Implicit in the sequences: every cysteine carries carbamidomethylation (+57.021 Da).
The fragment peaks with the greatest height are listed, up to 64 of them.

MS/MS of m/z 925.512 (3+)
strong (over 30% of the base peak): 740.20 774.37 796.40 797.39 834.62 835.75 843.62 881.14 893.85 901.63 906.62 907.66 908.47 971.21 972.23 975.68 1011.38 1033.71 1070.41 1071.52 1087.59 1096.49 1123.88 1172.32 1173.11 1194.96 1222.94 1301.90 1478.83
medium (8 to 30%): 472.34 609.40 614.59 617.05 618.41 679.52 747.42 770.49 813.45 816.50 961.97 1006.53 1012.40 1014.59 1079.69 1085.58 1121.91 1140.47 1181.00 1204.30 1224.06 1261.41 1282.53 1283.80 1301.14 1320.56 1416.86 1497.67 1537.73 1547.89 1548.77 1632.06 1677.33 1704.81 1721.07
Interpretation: ALALGASGIFIGRPVVFSLASEGETGVR
Probability correct: 0.90
Modified residues: none
Monoisotopic mass: 2773.5127 Da
Bond coverage: 11 of 27
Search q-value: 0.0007
Precursor neutral mass: 2773.514 Da
Peak assignments:
| m/z | ion |
|---|---|
| 614.59 | b13 2+ |
| 618.41 | y6 |
| 747.42 | y7 |
| 774.37 | y15 2+ |
| 816.50 | y8-H2O |
| 834.62 | y8 |
| 881.14 | y17 2+ |
| 901.63 | b10 |
| 961.97 | b20-H2O 2+ |
| 971.21 | b20 2+ |
| 1011.38 | y19 2+ |
| 1014.59 | b11 or b21 2+ |
| 1096.49 | y21 2+ |
| 1172.32 | b24 2+ |
| 1222.94 | b25 2+ |
| 1301.14 | b27 2+ |
| 1547.89 | y15 |
| 1548.77 | y15 isotope |

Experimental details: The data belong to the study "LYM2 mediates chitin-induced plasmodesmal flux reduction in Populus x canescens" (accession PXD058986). The sample is from Populus tremula x Populus alba. Experimental condition: strain: INRA 717-1B4; material: leaf; extract: chitin bead affinity pull-down, SDS-PAGE gel slice in-gel tryptic digest. Protein cleavage by trypsin. Data were collected on LTQ Orbitrap Velos. Fragment masses are of low resolution, good to about 0.5 m/z.